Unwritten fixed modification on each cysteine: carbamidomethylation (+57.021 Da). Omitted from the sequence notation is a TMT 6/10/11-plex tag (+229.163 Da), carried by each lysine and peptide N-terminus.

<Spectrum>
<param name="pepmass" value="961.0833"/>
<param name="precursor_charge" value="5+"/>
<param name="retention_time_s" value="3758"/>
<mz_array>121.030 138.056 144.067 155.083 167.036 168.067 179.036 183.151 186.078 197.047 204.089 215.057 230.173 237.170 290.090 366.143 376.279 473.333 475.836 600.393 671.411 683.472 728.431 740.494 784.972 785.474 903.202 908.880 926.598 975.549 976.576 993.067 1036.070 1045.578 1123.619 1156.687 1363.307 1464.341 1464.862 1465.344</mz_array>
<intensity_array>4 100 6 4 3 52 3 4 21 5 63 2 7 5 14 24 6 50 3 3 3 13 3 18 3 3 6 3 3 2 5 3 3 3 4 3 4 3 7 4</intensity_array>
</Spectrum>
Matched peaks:
- 376.279: y1+
- 473.333: y2+
- 237.170: y2++
- 683.472: y4+
- 740.494: y5+
- 926.598: y7+
- 1156.687: y9+
- 475.836: b4++
- 671.411: b7++
- 728.431: b8++
- 784.972: b9++
- 993.067: b13++
- 138.056: oxonium HexNAc fragment
- 144.067: oxonium HexNAc fragment
- 168.067: oxonium HexNAc-2H2O
- 186.078: oxonium HexNAc-H2O
- 204.089: oxonium HexNAc
- 366.143: oxonium HexHexNAc
- 908.880: Y0+++
- 976.576: Y1+++
- 155.083: int. GP
- 230.173: tag ion
- 785.474: b9++ iso1
Best match: KLHINYNNLTESVGPLPK plus an N-glycan near 2077 Da; its composition is open - 0.90
Neutral mass: 4800.380 Da

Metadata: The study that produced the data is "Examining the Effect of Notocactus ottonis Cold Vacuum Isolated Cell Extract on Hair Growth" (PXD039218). Conditions of this sample: organism: Mus musculus; material: skin; treatment: vehicle (propylene glycol, ethanol, water); time: 1 week; fraction: 4. Proteins were subjected to digestion with trypsin. Setup: Q Exactive, HCD.